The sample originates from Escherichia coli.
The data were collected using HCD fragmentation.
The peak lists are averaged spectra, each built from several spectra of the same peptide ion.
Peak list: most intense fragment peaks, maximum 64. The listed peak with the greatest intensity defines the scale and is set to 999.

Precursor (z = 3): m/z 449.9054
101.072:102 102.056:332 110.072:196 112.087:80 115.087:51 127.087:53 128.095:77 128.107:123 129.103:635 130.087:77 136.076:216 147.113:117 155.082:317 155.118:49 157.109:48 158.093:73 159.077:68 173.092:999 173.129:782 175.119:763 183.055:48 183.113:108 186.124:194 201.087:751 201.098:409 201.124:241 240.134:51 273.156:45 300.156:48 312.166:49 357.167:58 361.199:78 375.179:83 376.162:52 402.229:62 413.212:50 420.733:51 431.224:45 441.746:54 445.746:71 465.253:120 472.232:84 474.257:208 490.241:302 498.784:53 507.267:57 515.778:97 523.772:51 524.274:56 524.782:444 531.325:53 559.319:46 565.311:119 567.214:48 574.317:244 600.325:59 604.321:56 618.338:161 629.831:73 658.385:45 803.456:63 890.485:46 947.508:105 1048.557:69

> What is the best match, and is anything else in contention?
AEVTGSGKKP[+31.9898]WR (99%)

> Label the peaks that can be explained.
175.119 is y1 | 361.199 is y2 | 490.241 is y3 | 618.338 is y4 | 803.456 is y6 | 402.229 is y6(2+) | 890.485 is y7 | 445.746 is y7(2+) | 947.508 is y8 | 474.257 is y8(2+) | 1048.557 is y9 | 524.782 is y9(2+) | 574.317 is y10(2+) | 201.087 is b2 | 300.156 is b3 | 157.109 is y1-18 | 158.093 is y1-17 | 472.232 is y3-18 | 600.325 is y4-18 | 465.253 is y8-18(2+) | 515.778 is y9-18(2+) | 565.311 is y10-18(2+) | 629.831 is y11-18(2+) | 420.733 is b9-18(2+) | 173.092 is a2 | 159.077 is internal TG | 173.129 is internal VT-28 | 183.113 is internal VT-18 | 186.124 is internal GK | 201.124 is internal VT | 273.156 is internal SGK | 102.056 is imm(E) | 112.087 is imm(R-17)